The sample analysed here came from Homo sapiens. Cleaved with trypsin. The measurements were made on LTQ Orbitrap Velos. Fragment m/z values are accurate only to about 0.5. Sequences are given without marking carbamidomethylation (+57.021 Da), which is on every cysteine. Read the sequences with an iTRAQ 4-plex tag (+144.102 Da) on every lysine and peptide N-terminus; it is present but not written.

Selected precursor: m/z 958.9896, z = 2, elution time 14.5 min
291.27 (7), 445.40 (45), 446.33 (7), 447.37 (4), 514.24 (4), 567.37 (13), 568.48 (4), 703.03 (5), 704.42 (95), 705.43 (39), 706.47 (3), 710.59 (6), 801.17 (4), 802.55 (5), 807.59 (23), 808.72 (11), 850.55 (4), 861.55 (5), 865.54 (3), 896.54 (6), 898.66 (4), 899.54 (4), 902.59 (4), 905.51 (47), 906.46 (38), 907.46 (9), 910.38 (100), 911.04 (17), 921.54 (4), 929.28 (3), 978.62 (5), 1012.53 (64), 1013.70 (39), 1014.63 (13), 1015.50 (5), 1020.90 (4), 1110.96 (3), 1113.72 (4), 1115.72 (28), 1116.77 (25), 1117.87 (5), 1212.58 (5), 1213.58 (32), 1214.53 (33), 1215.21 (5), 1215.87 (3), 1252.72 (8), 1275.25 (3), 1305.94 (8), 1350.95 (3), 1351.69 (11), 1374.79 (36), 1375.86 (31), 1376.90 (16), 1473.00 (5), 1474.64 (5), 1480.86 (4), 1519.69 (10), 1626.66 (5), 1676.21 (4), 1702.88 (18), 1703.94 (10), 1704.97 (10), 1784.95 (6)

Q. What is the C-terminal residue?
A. K, lysine.

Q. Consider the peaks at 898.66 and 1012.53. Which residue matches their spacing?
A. Observed 113.87, residue mass 114.04, matched to asparagine (N).

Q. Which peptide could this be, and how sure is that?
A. RHEHPPNPPVS[Phospho]PGK 0.99

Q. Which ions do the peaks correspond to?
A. y1 291.27, y3 445.40, y7 905.51, y10 1213.58, b3 567.37, b4 704.42, b6 898.66, b7 1012.53, b10 1305.94, b13 1626.66, y4-H3PO4 514.24, y6-H3PO4 710.59, y7-H3PO4 807.59, y8-H3PO4 921.54, y10-H3PO4 1115.72, y11-H3PO4 1252.72, b11-H3PO4 1374.79, parent-H3PO4++ 910.38, y3 M+1 446.33, b3 M+1 568.48, b4 M+1 705.43, y7-H3PO4 M+1 808.72, b7 M+1 1013.70, b11-H3PO4 M+1 1375.86

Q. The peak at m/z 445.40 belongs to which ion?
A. The ion at m/z 445.40 is y3, corresponding to the last 3 residues (PGK), charge 1+.